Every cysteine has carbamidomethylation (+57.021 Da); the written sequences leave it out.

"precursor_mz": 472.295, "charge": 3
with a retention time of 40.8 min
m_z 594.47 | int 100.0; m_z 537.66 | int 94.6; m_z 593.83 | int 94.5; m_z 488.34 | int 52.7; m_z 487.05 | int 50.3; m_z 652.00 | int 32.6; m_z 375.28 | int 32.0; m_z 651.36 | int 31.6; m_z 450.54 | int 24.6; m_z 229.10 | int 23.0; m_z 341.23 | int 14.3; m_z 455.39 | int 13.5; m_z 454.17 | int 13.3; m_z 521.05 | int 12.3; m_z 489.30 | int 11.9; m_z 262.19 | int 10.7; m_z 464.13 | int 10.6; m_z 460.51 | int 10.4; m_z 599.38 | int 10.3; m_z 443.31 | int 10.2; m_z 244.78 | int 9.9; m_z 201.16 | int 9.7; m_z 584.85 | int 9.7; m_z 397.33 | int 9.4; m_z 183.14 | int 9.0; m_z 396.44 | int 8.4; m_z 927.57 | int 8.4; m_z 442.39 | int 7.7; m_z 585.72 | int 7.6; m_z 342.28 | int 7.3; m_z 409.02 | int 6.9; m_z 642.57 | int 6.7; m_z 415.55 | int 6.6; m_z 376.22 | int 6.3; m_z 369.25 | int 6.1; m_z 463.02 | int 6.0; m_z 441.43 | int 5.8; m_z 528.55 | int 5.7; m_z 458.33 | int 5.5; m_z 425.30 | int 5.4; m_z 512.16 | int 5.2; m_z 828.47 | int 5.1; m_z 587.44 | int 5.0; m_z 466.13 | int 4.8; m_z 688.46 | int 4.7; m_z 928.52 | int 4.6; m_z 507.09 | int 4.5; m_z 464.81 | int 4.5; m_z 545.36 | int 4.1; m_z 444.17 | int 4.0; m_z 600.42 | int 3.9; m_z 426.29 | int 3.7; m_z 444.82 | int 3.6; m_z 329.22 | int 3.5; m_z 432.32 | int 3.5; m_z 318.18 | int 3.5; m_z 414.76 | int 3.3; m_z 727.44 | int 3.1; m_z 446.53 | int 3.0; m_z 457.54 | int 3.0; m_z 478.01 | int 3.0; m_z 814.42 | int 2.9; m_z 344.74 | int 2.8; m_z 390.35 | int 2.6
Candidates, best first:
* LDITGVKTVLISR	confident
Molecular formula: C63H115N17O19
Monoisotopic mass: 1413.8555 Da
Matched intensity: 62%
Backbone bonds with an ion: 11 of 12
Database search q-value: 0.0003
Measured neutral mass: 1413.863 Da
Specificity: one end was not made by the enzyme
Peak labels: 201.16 = a2, 229.10 = b2, 244.78 = y4^2, 262.19 = y2, 344.74 = y6^2, 375.28 = y3, 376.22 = y3 iso1, 396.44 = y11^3, 409.02 = y7^2, 414.76 = b8^2, 425.30 = b4-H2O, 443.31 = b4, 444.17 = b4 iso1, 455.39 = b9-H2O^2, 458.33 = y8^2, 464.13 = b9^2, 487.05 = y9^2, 488.34 = y4, 489.30 = y4 iso1, 521.05 = b10^2, 537.66 = y10^2, 587.44 = y5, 593.83 = y11^2, 599.38 = b6, 600.42 = b6 iso1, 651.36 = y12^2, 688.46 = y6, 727.44 = b7, 828.47 = b8, 927.57 = b9, 928.52 = b9 iso1

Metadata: Recorded for this sample: run type: standard; material: synthetic tryptic peptide pool. How were the spectra acquired? On Orbitrap Fusion ETD, using CID. MS2 resolution: low (0.5 m/z tolerance). Origin: chemical peptide synthesis.